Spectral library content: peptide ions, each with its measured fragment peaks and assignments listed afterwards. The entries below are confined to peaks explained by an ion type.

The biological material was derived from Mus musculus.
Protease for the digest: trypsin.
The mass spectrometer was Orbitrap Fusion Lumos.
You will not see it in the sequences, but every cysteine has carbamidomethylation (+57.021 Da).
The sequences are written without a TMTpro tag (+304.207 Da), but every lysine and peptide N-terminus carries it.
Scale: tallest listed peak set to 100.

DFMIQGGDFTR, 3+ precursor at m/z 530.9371
101.072	19	imm. Q
104.054	29	imm. M
120.081	37	imm. F
158.094	11	y1-NH3
175.120	24	y1
305.214	7	cleaved tag
406.212	7	y3-NH3
420.243	74	b1
423.238	26	y3
539.319	27	a2
567.312	100	b2
595.285	10	y5
652.309	58	y6
670.361	22	a3
698.352	82	b3
763.345	26	y7-NH3
780.367	24	y7
How sure: confident

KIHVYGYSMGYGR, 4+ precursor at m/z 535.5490
104.054	6	imm. M
110.072	91	imm. H
136.076	69	imm. Y
158.093	8	y1-NH3
175.120	10	y1
215.115	8	y2-NH3
305.215	6	cleaved tag
329.893	17	b3^3+
369.263	45	b1^2+
425.806	100	b2^2+
435.202	5	y4-NH3
452.228	27	y4
494.336	65	b3^2+
543.870	9	b4^2+
583.269	17	y5
670.299	24	y6
833.371	6	y7
890.388	31	y8
1053.444	21	y9
How sure: confident

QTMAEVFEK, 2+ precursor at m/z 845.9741
201.087	12	int(AE)
405.277	20	a1
433.274	67	b1
451.324	51	y1
534.327	42	b2
580.364	30	y2
637.372	15	a3
665.369	45	b3
727.433	44	y3
736.406	39	b4
826.515	19	y4
837.462	19	precursor-NH3^2+
865.445	100	b5
955.547	12	y5
964.517	41	b6
1026.589	19	y6
1111.574	12	b7
How sure: confident

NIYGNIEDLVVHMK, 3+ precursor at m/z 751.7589
102.056	24	imm. E
104.054	28	imm. M
110.072	72	imm. H
136.076	28	imm. Y
305.214	37	cleaved tag
360.215	40	y3^2+
419.259	27	b1
451.323	79	y1
532.345	87	b2
582.363	74	y2
695.412	57	b3
719.425	80	y3
866.468	100	b5
1223.625	41	b8
How sure: confident

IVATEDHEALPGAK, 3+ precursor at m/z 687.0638
102.056	12	imm. E
110.072	100	imm. H
305.216	28	cleaved tag
338.723	9	y4^2+
418.298	12	b1
451.318	40	y1
535.794	39	b7^2+
579.387	15	y3
588.404	15	b3
600.318	67	b8^2+
676.436	62	y4
689.466	13	b4
933.526	55	b6
How sure: confident

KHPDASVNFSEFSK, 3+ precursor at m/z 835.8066
110.072	41	imm. H
120.081	16	imm. F
305.216	45	cleaved tag
437.793	41	b2^2+
451.320	100	y1
538.355	55	y2
543.837	50	b4^2+
579.351	19	b5^2+
613.862	14	b6-H2O^2+
614.366	19	b6-NH3^2+
622.871	34	b6^2+
685.428	52	y3
709.515	17	a1
729.428	36	b8^2+
737.522	39	b1
814.467	18	y4
874.573	41	b2
901.503	35	y5
1048.568	13	y6
1162.613	12	y7
How sure: confident